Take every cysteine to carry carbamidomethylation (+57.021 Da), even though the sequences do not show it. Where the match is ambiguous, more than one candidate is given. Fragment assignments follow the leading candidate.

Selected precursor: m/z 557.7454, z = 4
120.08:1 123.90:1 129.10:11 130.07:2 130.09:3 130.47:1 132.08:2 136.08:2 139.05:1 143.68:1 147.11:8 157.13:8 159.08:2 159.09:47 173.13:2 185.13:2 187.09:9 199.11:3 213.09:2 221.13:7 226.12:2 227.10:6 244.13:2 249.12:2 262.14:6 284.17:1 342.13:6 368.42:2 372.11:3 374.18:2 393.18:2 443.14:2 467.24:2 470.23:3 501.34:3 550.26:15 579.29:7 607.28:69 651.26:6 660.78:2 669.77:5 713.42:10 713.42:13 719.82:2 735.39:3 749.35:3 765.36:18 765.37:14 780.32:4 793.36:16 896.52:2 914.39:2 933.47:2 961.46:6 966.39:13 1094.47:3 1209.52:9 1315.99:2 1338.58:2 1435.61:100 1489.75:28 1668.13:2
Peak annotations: 147.11 y(1), 262.14 y(2), 393.18 y(3), 651.26 y(5), 966.39 y(7), 1209.52 y(9), 1435.61 y(11), 550.26 b(4), 607.28 b(5), 793.36 b(6), 129.10 y(1)-18, 130.09 y(1)-17, 244.13 y(2)-18, 660.78 y(10)-18^2, 579.29 a(5), 765.36 a(6), 199.11 internal-PE-28, 227.10 internal-PE, 342.13 internal-PED, 136.08 imm Y, 159.09 imm W
Best hit: RYTEGWPEDKWEEEMDK
Assignment confidence: high
Chemical formula: C98H138N24O34S; Monoisotopic mass: 2226.9528 Da; Mass error: -0.1 ppm; Bond coverage: 9 of 16; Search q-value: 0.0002; Protein: Tetratricopeptide repeat protein 4-like (LOC113494185, A0A7E5VIU9); Measured neutral mass: 2226.952 Da

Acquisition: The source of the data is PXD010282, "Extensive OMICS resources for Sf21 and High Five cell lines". Species listed for the study: Spodoptera frugiperda and Trichoplusia ni. Sample conditions: strain: High Five; material: cells; extract: tryptic peptides, high pH reversed-phase prefractionated; method: MaxQuant Andromeda peak list, HCD FTMS. Enzymatic digestion was performed using trypsin. The peak lists were processed by MaxQuant, which moves fragments of known charge to their 1+ m/z.